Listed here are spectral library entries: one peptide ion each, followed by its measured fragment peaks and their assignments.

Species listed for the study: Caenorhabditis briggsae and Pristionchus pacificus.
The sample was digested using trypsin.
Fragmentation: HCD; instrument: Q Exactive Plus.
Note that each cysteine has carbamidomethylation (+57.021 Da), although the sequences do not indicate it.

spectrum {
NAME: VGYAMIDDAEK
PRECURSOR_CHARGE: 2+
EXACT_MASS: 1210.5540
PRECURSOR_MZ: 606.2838
mz           Int.         annotation
--------------------------------------
84.082       5            immonium K-NH3
86.097       17           immonium L/I
96.464       2
99.158       2
101.072      2
104.053      3            immonium M
110.072      3
120.081      9
129.103      15           a2
130.065      2
130.087      2            y1-NH3
136.076      100          immonium Y
141.066      4
143.118      2
145.061      2
147.113      8            y1
157.097      11           b2
159.077      4            int. DA-CO
159.092      25
171.149      6
172.133      2
175.119      5
183.113      2
185.165      3
187.071      2            int. DA
193.097      5            int. GY-CO
197.129      2
199.144      11
201.124      3
203.085      3            int. AM
207.113      10           int. YA-CO
213.160      3
217.135      3
221.092      4            int. GY
221.129      2
226.118      2
228.134      2
233.166      2
235.108      13           int. YA
235.144      2
240.134      2
245.129      4
251.103      2
258.145      3            y2-H2O
275.140      3
276.156      2            y2
292.129      8            int. GYA
312.228      8
315.183      2
320.161      21           b3
345.172      2
346.175      3
347.194      5            y3
363.203      7            a4
366.149      2            int. YAM
366.206      2
373.151      3
374.688      2
391.197      7            b4
411.189      3            y7(2+)
417.220      5
423.169      3            int. GYAM
429.212      2
444.224      2
446.241      3
462.221      6            y4
488.283      4
494.245      2            a5
500.265      16
511.230      2
519.733      2
522.236      3            b5
528.238      3            y9(2+)
538.269      3
543.609      2
543.944      5
555.782      4
564.786      2
577.245      14           y5
581.955      2
588.264      2
597.278      2            prec-H2O(2+)
597.777      3            prec-NH3(2+)
600.291      3
603.309      7
628.833      6
690.331      25           y6
701.367      6
721.871      5
722.382      5
731.396      2
802.420      9
821.372      40           y7
892.409      38           y8
901.489      6
902.474      2
999.517      4
1014.568     3
1055.467     8            y9
1112.494     24           y10
}
Confidence in the match: secure, 99%

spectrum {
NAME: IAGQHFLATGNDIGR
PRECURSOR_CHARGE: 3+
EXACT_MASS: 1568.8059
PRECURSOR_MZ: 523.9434
mz           Int.         annotation
--------------------------------------
110.072      26           immonium H
120.081      27           immonium F
127.087      4
129.102      10
136.076      7
141.102      11
143.118      12           int. IG-CO
145.097      4            int. AT-CO
147.113      10
157.098      9
157.134      88           a2
159.076      5            int. TG
169.098      13
171.113      4            int. IG
171.149      6
173.092      4            int. AT
173.129      5
175.119      17           y1
183.150      9
185.092      7
185.129      55           b2
185.165      5
189.087      8
199.180      6
200.140      9
201.124      6
211.144      6
217.082      9
232.141      27           y2
285.135      11           int. HF
305.135      9
313.674      11
323.147      16           int. GQH
327.672      7            b6(2+)
331.126      9
345.225      53           y3
357.215      9
366.187      10
370.216      27
379.712      7
380.892      18
384.215      5            b7(2+)
394.184      13           int. AGQH
405.735      5
442.222      6
457.734      4
460.252      22           y4
470.215      11           int. GQHF
479.276      5            a5
480.748      24
486.791      29
507.270      12           b5
513.255      10
515.293      6
541.252      19
560.304      8
570.836      25
574.294      26           y5
583.297      11
591.805      7            y11-H2O(2+)
592.319      17
600.811      31           y11(2+)
605.308      24
614.293      7            y6-NH3
626.340      8            a6
631.316      67           y6
654.337      41           b6
684.345      13           y13-H2O(2+)
684.837      9            y13-NH3(2+)
691.390      7
693.350      36           y13(2+)
711.350      5
715.340      6            y7-NH3
718.396      6
719.864      22           y14-H2O(2+)
720.360      22           y14-NH3(2+)
725.372      24
728.868      100          y14(2+)
732.364      50           y7
767.418      12           b7
768.411      5
785.392      7            y8-H2O
786.379      7            y8-NH3
803.402      53           y8
808.412      4
819.441      11
832.437      13
838.455      17           b8
848.464      4
861.429      4
863.445      15
879.419      9
898.475      4            y9-H2O
899.470      5
916.486      42           y9
972.568      6
1045.534     4            y10-H2O
1046.540     5            y10-H2O M+1
1063.556     28           y10
1200.618     6            y11
}
Confidence in the match: secure, 99%

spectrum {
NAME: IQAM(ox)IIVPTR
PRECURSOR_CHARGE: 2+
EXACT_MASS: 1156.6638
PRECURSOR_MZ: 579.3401
mz           Int.         annotation
--------------------------------------
84.045       2            immonium Q-NH3
84.081       9
86.097       100          immonium L/I
110.072      7
120.081      6
125.107      2
129.102      16
130.087      7
131.118      20
136.076      6
138.055      3
142.123      8
147.113      21
152.107      4
161.092      2
169.134      5
171.113      2
175.119      4            y1
185.140      3
185.165      2
187.144      28
189.087      1
197.129      8
199.108      2
200.103      2
202.054      2
207.113      2
208.097      1
214.155      3            a2
215.139      15
219.080      7
225.123      8            b2-NH3
229.130      6
242.150      32           b2
244.130      2
258.145      1
266.150      1
284.161      7
285.134      3
292.165      4
310.176      52
313.187      11           b3
330.112      3
332.163      4            int. AM(ox)I
347.139      2            int. QAM(ox)
355.170      4
356.194      1            y3-NH3
359.168      2
372.166      4
373.219      23           y3
400.162      7
423.249      1            y7(2+)
425.200      3
426.768      2
428.705      3
437.237      7
443.196      2            b4-NH3
460.223      5            b4
463.215      2
472.220      8
472.289      14           y4
513.796      9            y9-H2O(2+)
522.742      12
527.736      3
529.823      2
545.311      2            a5
547.232      2
547.342      4            prec-CH4SO(2+)
556.282      2            b5-NH3
558.300      4
561.825      5
570.276      3
572.272      8
573.307      4            b5
585.372      20           y5
586.294      3
589.276      2
620.282      2
629.325      3
634.263      9
672.376      2
698.457      13           y6
709.331      10
733.366      1
735.311      5
781.492      4            y7-CH4SO
797.324      2
801.428      2
830.383      2
845.492      9            y7
848.394      17
852.531      16           y8-CH4SO
856.398      7
873.463      4
898.371      2
916.529      32           y8
925.415      1
943.431      24
1027.547     2
1044.472     10
}
Confidence in the match: secure, 99%

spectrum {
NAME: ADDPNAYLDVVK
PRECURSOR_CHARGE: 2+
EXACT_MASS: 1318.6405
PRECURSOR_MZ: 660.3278
mz           Int.         annotation
--------------------------------------
96.464       3
96.470       3
97.065       3
101.072      4
110.072      5
115.087      4
120.081      7
129.102      16           y1-H2O
130.087      9            y1-NH3
133.043      3
136.076      37           immonium Y
138.055      4
141.066      11
147.113      31           y1
159.077      15           a2
159.091      4
167.082      4
171.113      3
173.128      3
175.119      6
184.108      6            int. PN-CO
185.092      8            int. DP-CO
187.071      35           b2
199.181      6
201.124      23           int. LD-CO
202.054      3
203.067      3            int. DD-CO
212.103      20           int. PN
213.088      5            int. DP
227.175      4
229.117      8            int. LD
230.114      4
231.062      6            int. DD
237.124      3
246.128      2
246.181      16           y2
249.160      16           int. YL-CO
277.154      6            int. YL
283.140      10           int. PNA
284.088      4            b3-H2O
298.141      3
302.098      31           b3
327.129      6            int. DPN
330.166      2
345.250      10           y3
353.147      3
356.108      3
392.182      4            int. YLD
398.167      5            int. DPNA
398.722      3
399.153      4            b4
401.182      4
408.194      3
446.205      2            int. PNAY
460.278      12           y4
488.259      3
491.253      3            int. YLDV
498.740      6
500.779      3            y9-H2O(2+)
501.272      12           y9-NH3(2+)
509.782      100          y9(2+)
513.191      3            b5
549.777      5
550.273      7
558.783      8            y10-NH3(2+)
567.295      17           y10(2+)
573.362      18           y5
584.235      7            b6
629.325      3
642.321      3
642.811      3
651.328      3            prec-H2O(2+)
651.818      5            prec-NH3(2+)
652.311      3
674.308      6
685.325      3
699.445      5
736.424      35           y6
773.376      4
786.372      10
789.351      4
800.499      3
807.462      27           y7
822.417      3
872.455      3
876.395      4
883.417      3
904.473      5            y8-NH3
921.504      27           y8
923.497      3
929.533      4
932.474      4
1001.524     3            y9-NH3
1005.428     3
1014.479     5
1018.559     36           y9
1044.572     14
1095.534     5
1133.590     9            y10
1134.574     5
}
Confidence in the match: secure, 99%

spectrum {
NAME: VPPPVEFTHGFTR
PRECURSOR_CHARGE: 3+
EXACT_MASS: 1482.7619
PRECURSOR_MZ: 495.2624
mz           Int.         annotation
--------------------------------------
110.072      6            immonium H
116.071      1
120.081      8            immonium F
126.055      10
128.108      1
129.102      2
134.993      2
136.076      5
143.118      6
145.032      2
147.113      2
150.988      1
167.118      2            int. PP-CO
169.097      2
169.134      36           a2
169.148      2
171.113      4
173.128      1
175.119      5            y1
185.166      1
187.108      3
195.114      4            int. PP
197.110      1
197.129      25           b2
199.180      1
201.123      2
204.135      3
210.025      1
211.143      1
214.118      1
215.103      3
215.139      2
228.337      2
233.165      4
234.991      2
261.160      1
274.188      2
284.197      2
294.181      2            b3
309.161      5            y5(2+)
309.694      1
317.218      2
326.171      3            int. PVE
329.146      2
397.536      5            y10(3+)
398.206      2
400.223      1
410.823      1
423.228      2            y3
429.888      34           y11(3+)
429.948      1
433.219      2            y7(2+)
438.717      4
445.556      1
456.233      2
462.239      44           y4-H2O
468.279      1
480.259      8            y4
486.280      1
497.741      3            y8(2+)
502.282      4
538.168      1
547.276      4            y9(2+)
547.772      2
551.681      1
563.355      3
586.793      2            y10-H2O(2+)
595.705      1
595.802      37           y10(2+)
603.333      4
617.316      4            y5
635.321      1            y11-H2O(2+)
635.824      3            y11-NH3(2+)
644.328      100          y11(2+)
644.407      2
644.920      1
668.341      1
671.341      1            int. PPVEFT
692.852      5            y12(2+)
704.375      5
718.360      3            y6
731.400      4
776.470      4
817.464      1
818.458      3
865.429      4            y7
884.190      1
891.488      4
994.477      6            y8
995.468      2
996.448      1
1093.534     4            y9
1094.551     2
1103.521     1
1190.605     5            y10
1191.591     3
1294.047     1
}
Confidence in the match: secure, 99%

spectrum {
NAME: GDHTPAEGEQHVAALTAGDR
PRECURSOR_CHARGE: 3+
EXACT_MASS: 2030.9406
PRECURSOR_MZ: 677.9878
mz           Int.         annotation
--------------------------------------
140.954      3
143.117      3
145.410      3
147.112      5
163.438      3
169.098      4            int. PA
171.076      4
175.119      20           y1
178.052      5
188.497      3
197.229      3
199.072      4
200.787      3
204.305      3
210.024      4
233.165      3
237.135      5            int. HV
239.112      7            int. HT
247.083      5
292.103      15           b3-H2O
301.976      4
310.114      30           b3
317.207      5
338.181      11
365.157      4
366.144      4
367.137      6
383.167      9            b8(2+)
393.151      13           b4-H2O
411.162      46           b4
418.205      5            y4
429.727      6
450.135      4
458.270      9
459.158      4
505.771      11           y10(2+)
515.755      5
519.254      7            y5
557.733      4
561.289      4            y11-NH3(2+)
562.233      5
566.247      6
566.741      6
570.776      3
571.235      13           b11-H2O(2+)
580.241      24           b11(2+)
607.277      4
612.267      9
614.257      4
614.634      9
615.776      4
616.282      5
618.252      9
620.632      7
620.769      9            b12-H2O(2+)
621.286      10
625.935      4
626.769      37
629.775      12           b12(2+)
630.279      13           b12(2+) M+1
632.336      8            y6
639.292      4
645.648      5
651.978      5
656.288      6            b13-H2O(2+)
659.315      4
662.828      9            y13(2+)
663.640      4
665.294      7            b13(2+)
665.978      6
666.309      15
668.800      6
669.336      8
669.819      7
671.341      5
671.984      50           prec-H2O(3+)
679.849      17
682.999      11
694.325      11
700.817      6            b14(2+)
703.377      16           y7
727.353      6            y14(2+)
749.329      6
750.849      4
762.868      4            y15(2+)
774.411      57           y8
811.399      100          y16(2+)
811.761      6
842.384      6
843.398      5            b17(2+)
848.379      7
861.928      23           y17(2+)
862.913      9            b18-H2O(2+)
873.481      18           y9
894.353      4            b9
1010.526     6            y10
1022.415     7            b10
1682.954     4
}
Confidence in the match: secure, 99%